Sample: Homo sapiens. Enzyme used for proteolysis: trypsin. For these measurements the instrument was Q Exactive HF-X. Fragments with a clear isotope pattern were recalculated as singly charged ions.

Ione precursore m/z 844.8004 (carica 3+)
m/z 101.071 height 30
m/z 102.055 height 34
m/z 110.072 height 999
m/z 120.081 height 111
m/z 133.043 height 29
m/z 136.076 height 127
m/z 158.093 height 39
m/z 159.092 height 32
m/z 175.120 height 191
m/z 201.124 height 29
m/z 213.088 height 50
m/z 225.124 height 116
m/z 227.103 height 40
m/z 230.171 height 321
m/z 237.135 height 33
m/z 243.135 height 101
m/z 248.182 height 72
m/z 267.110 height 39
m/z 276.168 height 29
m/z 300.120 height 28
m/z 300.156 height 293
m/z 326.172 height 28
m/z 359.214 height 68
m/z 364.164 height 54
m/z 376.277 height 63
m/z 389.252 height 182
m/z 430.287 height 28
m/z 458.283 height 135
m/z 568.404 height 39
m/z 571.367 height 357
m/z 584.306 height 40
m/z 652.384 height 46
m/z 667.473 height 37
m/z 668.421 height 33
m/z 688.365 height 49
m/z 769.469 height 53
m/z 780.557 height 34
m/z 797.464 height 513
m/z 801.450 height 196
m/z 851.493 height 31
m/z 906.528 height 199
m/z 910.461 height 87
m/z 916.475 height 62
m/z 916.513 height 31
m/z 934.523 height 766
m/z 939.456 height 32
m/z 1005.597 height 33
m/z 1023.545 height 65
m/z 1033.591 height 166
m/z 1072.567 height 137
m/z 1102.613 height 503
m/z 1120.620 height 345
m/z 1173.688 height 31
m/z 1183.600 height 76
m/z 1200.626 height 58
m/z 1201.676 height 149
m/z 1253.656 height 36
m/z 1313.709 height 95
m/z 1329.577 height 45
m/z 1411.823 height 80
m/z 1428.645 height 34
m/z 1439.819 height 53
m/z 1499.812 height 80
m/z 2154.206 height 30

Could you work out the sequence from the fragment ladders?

A precursor at m/z 844.8004 with charge 3+ means a neutral mass of 2531.379 Da.

Here is the y series, read from the C-terminus and starting from water plus a proton (19.018):
y1 175.120: +156.102 = R
y2 276.168: +101.048 = T
y3 389.252: +113.084 = L/I
y 688.365: +299.113 = an unassigned stretch
y 801.450: +113.085 = L/I
y 916.475: +115.025 = D
y 1072.567: +156.092 = a gap that may be R, or G + V (this step gives no order)
y 1200.626: +128.059 = Q
y 1313.709: +113.083 = L/I
y 1499.812: +186.103 = a gap that may be S + V (this step gives no order)
Difference between MH+ and the last y ion: 1032.57 = an unassigned stretch

b series, read from the N-terminus, starting from a proton (1.007):
b1 359.214: +358.207 = E with the terminal +229.16
b2 458.283: +99.069 = V
b3 571.367: +113.084 = L/I
b4 668.421: +97.054 = P
b5 797.464: +129.043 = E
b6 934.523: +137.059 = H
b7 1033.591: +99.068 = V
b8 1120.620: +87.029 = S

Joining the ladders at b 1120.620 and y 1313.709: 99.06 = V

The steps fix (tmt)-EVLPEHVSVLQ(156.092 Da)DL(299.113 Da)LTR, where a mass stands for residues that they leave open. Any L could be I.

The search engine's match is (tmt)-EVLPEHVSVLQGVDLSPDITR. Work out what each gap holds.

- GV: calculated 156.090, observed 156.092
- SPD: calculated 299.112, observed 299.113
Total: 2531.380 Da calculated, 2531.379 Da from the precursor.

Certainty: very strong, 99%
Peak annotations: 110.072 is imm(H) | 934.523 is b6 | 797.464 is b5 | 1102.613 is b8-H2O | 571.367 is b3 | 1120.620 is b8 | 230.171 is intact tag | 906.528 is a6 | 801.450 is y7 | 175.120 is y1 | 389.252 is y3 | 1033.591 is b7 | 1201.676 is b9-H2O | 1072.567 is y10 | 458.283 is b2 | 1313.709 is y12 | 1499.812 is y14 | 1183.600 is y11-NH3 | 359.214 is b1 | 916.475 is y8 | 1200.626 is y11 | 364.164 is internal-PEH | 769.469 is a5 | 213.088 is internal-PD | 688.365 is y6 | 584.306 is y5-NH3 | 227.103 is internal-PE | 158.093 is y1-NH3 | 267.110 is internal-EH | 102.055 is imm(E) | 237.135 is internal-HV | 1005.597 is a7 | 668.421 is b4 | 916.513 is b6-H2O | 101.071 is imm(Q) | 201.124 is internal-LS | 276.168 is y2 | 430.287 is a2 | 300.120 is internal-SPD | 326.172 is internal-PDI